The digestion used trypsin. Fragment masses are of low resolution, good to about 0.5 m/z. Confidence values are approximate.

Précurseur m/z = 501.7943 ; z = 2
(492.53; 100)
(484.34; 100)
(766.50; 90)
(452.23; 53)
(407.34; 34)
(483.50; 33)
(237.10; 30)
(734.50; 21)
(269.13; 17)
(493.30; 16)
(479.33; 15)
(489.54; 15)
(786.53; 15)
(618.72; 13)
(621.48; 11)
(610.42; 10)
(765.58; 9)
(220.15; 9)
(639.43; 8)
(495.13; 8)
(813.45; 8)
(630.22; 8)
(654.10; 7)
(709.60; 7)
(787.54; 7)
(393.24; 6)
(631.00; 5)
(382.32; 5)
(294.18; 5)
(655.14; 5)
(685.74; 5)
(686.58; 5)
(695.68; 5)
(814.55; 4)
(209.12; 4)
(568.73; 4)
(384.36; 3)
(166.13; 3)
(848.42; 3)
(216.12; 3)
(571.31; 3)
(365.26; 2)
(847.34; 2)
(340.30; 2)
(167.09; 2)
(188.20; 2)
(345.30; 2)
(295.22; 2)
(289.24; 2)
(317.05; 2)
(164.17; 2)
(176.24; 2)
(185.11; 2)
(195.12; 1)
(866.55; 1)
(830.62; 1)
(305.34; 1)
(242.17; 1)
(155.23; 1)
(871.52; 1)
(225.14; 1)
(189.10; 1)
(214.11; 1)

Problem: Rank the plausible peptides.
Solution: VHGVILDGGK[+8.0142] [very high, 99%]

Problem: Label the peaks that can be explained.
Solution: 209.12 -> a2 | 220.15 -> b2-NH3 | 237.10 -> b2 | 269.13 -> y3 | 294.18 -> b3 | 365.26 -> a4 | 384.36 -> y4 | 393.24 -> b4 | 452.23 -> y9++ | 479.33 -> y5-H2O | 492.53 -> prec-H2O++ | 610.42 -> y6 | 709.60 -> y7 | 734.50 -> b7 | 766.50 -> y8 | 848.42 -> b9

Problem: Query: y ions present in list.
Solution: y3, y4, y6, y7, y8 and y9.

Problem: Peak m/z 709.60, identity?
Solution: mz=709.60; ion=y7; description=the last 7 residues (VILDGGK), charge 1+

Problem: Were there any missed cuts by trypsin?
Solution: Missed sites: 0.